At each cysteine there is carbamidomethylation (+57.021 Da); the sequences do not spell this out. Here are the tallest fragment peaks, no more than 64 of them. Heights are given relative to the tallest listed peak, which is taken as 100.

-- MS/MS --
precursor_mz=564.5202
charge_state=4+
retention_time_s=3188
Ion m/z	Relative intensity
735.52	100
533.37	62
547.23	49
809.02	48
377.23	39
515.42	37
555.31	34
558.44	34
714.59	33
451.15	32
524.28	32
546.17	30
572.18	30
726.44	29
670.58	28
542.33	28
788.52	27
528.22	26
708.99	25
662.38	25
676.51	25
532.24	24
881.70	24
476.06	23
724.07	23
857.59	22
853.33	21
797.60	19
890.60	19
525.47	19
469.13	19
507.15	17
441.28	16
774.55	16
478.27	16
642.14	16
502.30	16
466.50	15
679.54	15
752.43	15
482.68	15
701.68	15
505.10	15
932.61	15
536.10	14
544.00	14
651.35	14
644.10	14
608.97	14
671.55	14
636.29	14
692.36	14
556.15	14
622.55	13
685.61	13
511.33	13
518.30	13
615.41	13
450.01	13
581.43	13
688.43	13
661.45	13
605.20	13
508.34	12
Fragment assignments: 377.23: y3, 533.37: y5, 662.38: y6, 735.52: y12++, 809.02: y13++, 857.59: y14++, 572.18: y14+++, 542.33: b5, 724.07: b12++, 797.60: b13++, 890.60: b15++, 524.28: b5-H2O
Peptide matches:
1. EVKGQPFEDRMEFEGVMAR (confident)
Mods: none; Monoisotopic mass: 2254.0511 Da; Explained intensity: 31%; Cleavages seen: 8 of 18; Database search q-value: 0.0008; From protein: Supervillin isoform X1 (SVIL, A0ABM5GN89); Species: Pogona vitticeps

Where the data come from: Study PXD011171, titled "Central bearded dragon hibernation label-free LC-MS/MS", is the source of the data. Species of origin: Pogona vitticeps. Cleaved with trypsin. What were the spectra measured on? Orbitrap Fusion Lumos. Fragment tolerance: 0.5 m/z.